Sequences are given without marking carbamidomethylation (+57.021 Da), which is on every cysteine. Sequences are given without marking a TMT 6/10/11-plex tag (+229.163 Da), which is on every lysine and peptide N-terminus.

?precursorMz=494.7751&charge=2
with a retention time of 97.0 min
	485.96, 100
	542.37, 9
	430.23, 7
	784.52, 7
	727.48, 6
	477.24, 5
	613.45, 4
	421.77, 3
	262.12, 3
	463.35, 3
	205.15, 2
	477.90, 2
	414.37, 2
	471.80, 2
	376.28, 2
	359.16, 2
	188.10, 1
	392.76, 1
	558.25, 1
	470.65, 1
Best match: LAQANGW
Chance of being right: 0.99
PTMs: only the fixed ones
Molecular formula: C42[13C]4H70N11[15N]O12
Calculated monoisotopic mass: 987.5341 Da
Mass error: +1.6 ppm
Measured neutral mass: 987.536 Da
Peptide ends: one end was not made by the enzyme
Marked peaks:
y1 +W: 205.15
y2 +G: 262.12
y3 +N: 376.28
b2 +LA: 414.37
b3 +Q: 542.37
b4 +A: 613.45
b5 +N: 727.48
b6 +G: 784.52
y4-17: 430.23
p-18^2: 485.96

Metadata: Organism of origin: Homo sapiens. The peptides result from digestion with trypsin. Peptides were fragmented with CID and the spectra were recorded on Orbitrap Fusion Lumos. Fragment masses are of low resolution, good to about 0.5 m/z.